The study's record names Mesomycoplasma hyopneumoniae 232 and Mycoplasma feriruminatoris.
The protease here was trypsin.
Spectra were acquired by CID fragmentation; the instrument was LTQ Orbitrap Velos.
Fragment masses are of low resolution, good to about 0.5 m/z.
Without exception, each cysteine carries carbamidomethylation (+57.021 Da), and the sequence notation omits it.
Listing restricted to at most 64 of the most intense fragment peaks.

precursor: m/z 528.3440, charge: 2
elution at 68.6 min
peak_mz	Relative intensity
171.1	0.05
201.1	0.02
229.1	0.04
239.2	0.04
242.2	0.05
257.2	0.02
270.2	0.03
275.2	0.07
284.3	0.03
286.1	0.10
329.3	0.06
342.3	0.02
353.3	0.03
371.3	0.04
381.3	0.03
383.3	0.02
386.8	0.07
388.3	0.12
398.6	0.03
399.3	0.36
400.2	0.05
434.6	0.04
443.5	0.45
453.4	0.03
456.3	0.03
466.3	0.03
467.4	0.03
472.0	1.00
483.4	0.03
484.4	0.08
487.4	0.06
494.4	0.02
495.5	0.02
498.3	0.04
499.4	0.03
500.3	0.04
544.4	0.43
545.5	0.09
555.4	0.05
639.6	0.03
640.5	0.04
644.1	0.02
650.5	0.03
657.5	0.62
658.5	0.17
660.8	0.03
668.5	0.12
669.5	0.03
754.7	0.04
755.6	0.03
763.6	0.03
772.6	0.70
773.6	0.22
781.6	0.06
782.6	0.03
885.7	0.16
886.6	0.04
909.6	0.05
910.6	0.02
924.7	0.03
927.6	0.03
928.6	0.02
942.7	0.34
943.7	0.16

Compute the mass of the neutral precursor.
Using (m/z − 1.00728) × 2, the mass is 1054.673 Da.

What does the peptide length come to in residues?
Residues: 10.

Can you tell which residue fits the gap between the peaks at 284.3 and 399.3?
Measured gap 115.0 versus residue mass 115.0: a match to aspartate (D).

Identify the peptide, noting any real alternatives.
{"IGIDLGVLKK": "confident, 99%"}

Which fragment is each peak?
m/z 171.1: b2
m/z 257.2: y2-H2O
m/z 275.2: y2
m/z 284.3: b3
m/z 329.3: y6++
m/z 381.3: b4-H2O
m/z 386.8: y7++
m/z 388.3: y3
m/z 399.3: b4
m/z 400.2: b4 isotope
m/z 443.5: y8++
m/z 472.0: y9++
m/z 484.4: a5
m/z 487.4: y4
m/z 494.4: b5-H2O
m/z 544.4: y5
m/z 545.5: y5 isotope
m/z 639.6: y6-H2O
m/z 650.5: b7-H2O
m/z 657.5: y6
m/z 658.5: y6 isotope
m/z 668.5: b7
m/z 669.5: b7 isotope
m/z 763.6: b8-H2O
m/z 772.6: y7
m/z 773.6: y7 isotope
m/z 781.6: b8
m/z 782.6: b8 isotope
m/z 885.7: y8
m/z 886.6: y8 isotope
m/z 909.6: b9
m/z 910.6: b9 isotope
m/z 924.7: y9-H2O
m/z 942.7: y9
m/z 943.7: y9 isotope